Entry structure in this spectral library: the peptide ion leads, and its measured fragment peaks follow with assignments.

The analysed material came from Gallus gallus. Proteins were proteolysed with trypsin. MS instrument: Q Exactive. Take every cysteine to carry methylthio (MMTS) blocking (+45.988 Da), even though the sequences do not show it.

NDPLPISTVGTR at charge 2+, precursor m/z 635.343
830.4729 | 100 [y8]
183.1455 | 42
327.1321 | 31 [b3]
415.7399 | 21 [y8++]
1040.6127 | 20 [y10]
620.3380 | 19 [y6]
211.1426 | 17
880.3658 | 17
758.4317 | 16
129.0969 | 15
274.1034 | 15
185.1088 | 14
530.2626 | 14
175.1194 | 13 [y1]
230.0803 | 13 [b2]
136.0750 | 13
110.0718 | 13
217.0959 | 10
858.4278 | 10
120.0812 | 9
760.4454 | 8
310.1074 | 8 [b3-NH3]
147.1129 | 8
159.0919 | 8
143.0924 | 8
298.1745 | 7 [internal-PIS]
811.4257 | 7
101.0709 | 7
130.0772 | 7
157.1102 | 7 [y1-H2O]
169.1046 | 7
171.1166 | 6
202.0774 | 6
173.1054 | 5
733.4252 | 5 [y7]
602.2899 | 5
215.1290 | 5
213.0987 | 5
873.4546 | 5
141.0917 | 5
943.5491 | 5 [y9]
104.0533 | 5
189.0871 | 4
923.4942 | 4
980.5181 | 4
240.1248 | 4
288.2029 | 4
962.4633 | 4
412.2187 | 3
102.0526 | 3
256.1655 | 3
167.0646 | 3
379.7192 | 3
355.2281 | 3
429.7195 | 3
333.1882 | 3 [y3]
423.1860 | 3 [b4-NH3]
376.1896 | 3
359.1926 | 2 [internal-TVGT]
187.1244 | 2
112.0713 | 2
116.0711 | 2
251.1485 | 2
322.1869 | 2
Certainty: 0.99

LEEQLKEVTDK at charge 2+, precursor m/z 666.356
215.1213 | 100
129.1006 | 81 [y1-H2O]
187.1080 | 77
439.2017 | 75
147.1099 | 67 [y1]
243.1335 | 65 [b2]
444.2464 | 61 [y4-H2O]
175.1182 | 59
550.3167 | 53
110.0763 | 52
293.1136 | 45
552.2742 | 43
406.1903 | 38
344.1458 | 37
260.1920 | 33
887.4484 | 31
609.8121 | 29 [y10++]
719.3925 | 27 [y6]
130.0854 | 25 [y1-NH3]
253.0925 | 24
102.0552 | 23 [imm. E]
758.4003 | 22
545.2878 | 21 [y9++]
1089.5636 | 21 [y9]
258.1313 | 20
120.0809 | 20
307.1017 | 19
524.2821 | 19
832.4710 | 18 [y7]
822.3904 | 17
136.0760 | 17
374.1240 | 16
240.1152 | 16
591.2971 | 15 [y5]
986.4995 | 15
156.0776 | 15
276.1550 | 15
201.1239 | 15
359.0294 | 15
555.2747 | 15
272.1355 | 15
199.1576 | 14
363.1848 | 13 [y3]
265.1176 | 12
601.3074 | 12 [y10-NH3++]
159.0909 | 11
423.1824 | 11
183.1255 | 11
298.1386 | 10 [internal-VTD-H2O]
169.0966 | 10
324.1649 | 10
357.1969 | 10
283.1399 | 9
369.1696 | 9
585.3352 | 9
233.1643 | 8
316.1497 | 7 [internal-VTD]
211.1072 | 7
Certainty: 0.99